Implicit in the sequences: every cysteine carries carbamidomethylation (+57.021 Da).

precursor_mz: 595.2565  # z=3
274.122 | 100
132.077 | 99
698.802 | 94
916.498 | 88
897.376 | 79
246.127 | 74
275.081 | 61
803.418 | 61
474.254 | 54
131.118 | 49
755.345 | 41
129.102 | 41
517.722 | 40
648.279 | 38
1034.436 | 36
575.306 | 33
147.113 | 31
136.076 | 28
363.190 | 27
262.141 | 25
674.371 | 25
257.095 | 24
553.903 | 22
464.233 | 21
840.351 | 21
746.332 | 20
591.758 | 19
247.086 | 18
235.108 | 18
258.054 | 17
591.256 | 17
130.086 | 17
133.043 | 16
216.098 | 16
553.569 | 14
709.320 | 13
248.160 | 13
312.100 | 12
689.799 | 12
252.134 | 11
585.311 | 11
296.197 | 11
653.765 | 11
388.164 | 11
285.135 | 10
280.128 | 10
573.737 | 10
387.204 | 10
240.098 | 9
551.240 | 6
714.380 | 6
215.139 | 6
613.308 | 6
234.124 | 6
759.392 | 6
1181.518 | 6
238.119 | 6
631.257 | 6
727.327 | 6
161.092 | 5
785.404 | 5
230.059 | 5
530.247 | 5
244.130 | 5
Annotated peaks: 147.11: y_1, 262.14: y_2, 363.19: y_3, 464.23: y_4, 709.32: y_6, 840.35: y_7, 897.38: y_8, 1034.44: y_9, 517.72: y_9 2+, 1181.52: y_10, 591.26: y_10 2+, 648.28: y_11 2+, 698.80: y_12 2+, 755.35: y_13 2+, 275.08: b_2, 388.16: b_3, 129.10: y_1-H2O, 130.09: y_1-NH3, 244.13: y_2-H2O, 689.80: y_12-H2O 2+, 746.33: y_13-H2O 2+, 258.05: b_2-NH3, 247.09: a_2, 215.14: internal LT, 216.10: internal TN, 246.13: internal CL-CO, 274.12: internal CL, 285.14: internal FH, 133.04: imm(C(cam)), 591.76: y_10 2+ M+1
Rank 1: NCLTNFHGMNMTTDK, probability 99%
Formula: C72H114N22O25S3
Intensity explained: 57%
Cleavages seen: 12 of 14
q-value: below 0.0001
Protein: Small ribosomal subunit protein eS1 (v1g242621, A7S3J7)
Residues: 94-108
Species: Nematostella vectensis
Measured neutral mass: 1782.748 Da
Stretches of unproven order: N1-C2, N10-M11

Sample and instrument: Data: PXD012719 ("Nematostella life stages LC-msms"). The sample comes from Nematostella vectensis. Digestion enzyme: trypsin. Precursors were fragmented using HCD; instrument: Q Exactive.